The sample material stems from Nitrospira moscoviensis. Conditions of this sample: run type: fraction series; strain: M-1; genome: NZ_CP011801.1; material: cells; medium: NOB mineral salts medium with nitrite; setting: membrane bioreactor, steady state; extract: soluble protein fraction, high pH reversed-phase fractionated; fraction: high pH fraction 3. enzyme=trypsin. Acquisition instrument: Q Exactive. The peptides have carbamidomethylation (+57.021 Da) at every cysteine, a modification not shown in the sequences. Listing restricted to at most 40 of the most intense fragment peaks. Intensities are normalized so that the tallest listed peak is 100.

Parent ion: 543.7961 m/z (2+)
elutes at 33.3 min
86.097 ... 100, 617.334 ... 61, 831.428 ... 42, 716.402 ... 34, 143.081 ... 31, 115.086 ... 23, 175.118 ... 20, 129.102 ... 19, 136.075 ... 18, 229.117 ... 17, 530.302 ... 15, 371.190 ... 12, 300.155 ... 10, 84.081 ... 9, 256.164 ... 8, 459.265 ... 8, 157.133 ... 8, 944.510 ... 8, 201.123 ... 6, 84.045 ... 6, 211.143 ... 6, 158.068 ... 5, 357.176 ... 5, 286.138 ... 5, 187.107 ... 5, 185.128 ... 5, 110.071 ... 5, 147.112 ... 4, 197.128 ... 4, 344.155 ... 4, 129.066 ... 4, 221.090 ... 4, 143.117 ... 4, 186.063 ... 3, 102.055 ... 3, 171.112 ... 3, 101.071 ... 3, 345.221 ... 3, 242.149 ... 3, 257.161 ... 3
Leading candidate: AALDVSANAVR (confident, 99%)
Modified residues: none; Molecular formula: C45H79N15O16; Calculated mass: 1085.5829 Da; Intensity explained: 80%; Source protein: Malate dehydrogenase (mdh, A0A0K2GHM5); Organism: Nitrospira moscoviensis; Neutral mass: 1085.578 Da; Residues whose order the peaks leave open: A9-V10
Fragment ions: 175.118 y1 | 345.221 y3 | 459.265 y4 | 530.302 y5 | 617.334 y6 | 716.402 y7 | 831.428 y8 | 944.510 y9 | 143.081 b2 | 256.164 b3 | 371.190 b4 | 257.161 y2-17 | 115.086 a2 | 143.117 AV-28 internal | 157.133 AL-28 internal | 171.112 AV internal | 185.128 AL internal | 187.107 VS internal | 201.123 LD-28 internal | 229.117 LD internal | 300.155 ALD internal | 344.155 SANA internal | 86.097 imm(L/I)